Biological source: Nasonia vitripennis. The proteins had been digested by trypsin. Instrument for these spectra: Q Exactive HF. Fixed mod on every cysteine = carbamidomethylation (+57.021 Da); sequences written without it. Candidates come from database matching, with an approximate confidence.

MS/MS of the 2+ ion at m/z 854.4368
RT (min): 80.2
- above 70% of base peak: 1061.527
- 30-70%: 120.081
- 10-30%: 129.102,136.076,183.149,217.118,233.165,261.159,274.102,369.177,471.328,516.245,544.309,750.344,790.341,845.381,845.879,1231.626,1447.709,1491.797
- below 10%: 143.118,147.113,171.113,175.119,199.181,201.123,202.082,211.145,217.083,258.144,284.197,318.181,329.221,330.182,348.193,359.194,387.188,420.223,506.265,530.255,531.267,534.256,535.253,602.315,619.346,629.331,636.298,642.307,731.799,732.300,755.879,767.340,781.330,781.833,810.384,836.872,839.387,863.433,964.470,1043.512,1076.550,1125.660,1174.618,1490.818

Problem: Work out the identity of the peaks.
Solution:
Imm-F: 120.08
y_1-H2O: 129.10
int. GL-CO: 143.12
y_1: 147.11
int. GL: 171.11
int. LP-CO: 183.15
int. LS: 201.12
int. LP: 211.15
int. SE: 217.08
y_2-NH3: 217.12
a_2: 233.17
b_2: 261.16
int. SEG: 274.10
b_3-H2O: 330.18
b_3: 348.19
int. LSEG: 387.19
y_3: 420.22
a_5: 506.27
b_5-H2O: 516.25
y_9^2: 531.27
b_5: 534.26
y_4: 535.25
b_6-H2O: 629.33
y_5: 636.30
int. PTINTD: 642.31
y_6: 750.34
y_7: 863.43
y_8: 964.47
y_9-H2O: 1043.51
y_9: 1061.53
y_10: 1174.62
y_11: 1231.63
y_13: 1447.71

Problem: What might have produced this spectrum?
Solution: FLSEGLPTINTDWSK - 99%

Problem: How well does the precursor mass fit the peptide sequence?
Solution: We calculate m/z 854.4331, so the error is +4.4 ppm.

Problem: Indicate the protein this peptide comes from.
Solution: 6-phosphogluconolactonase (100119366, A0A7M7G857), residues 48 to 62.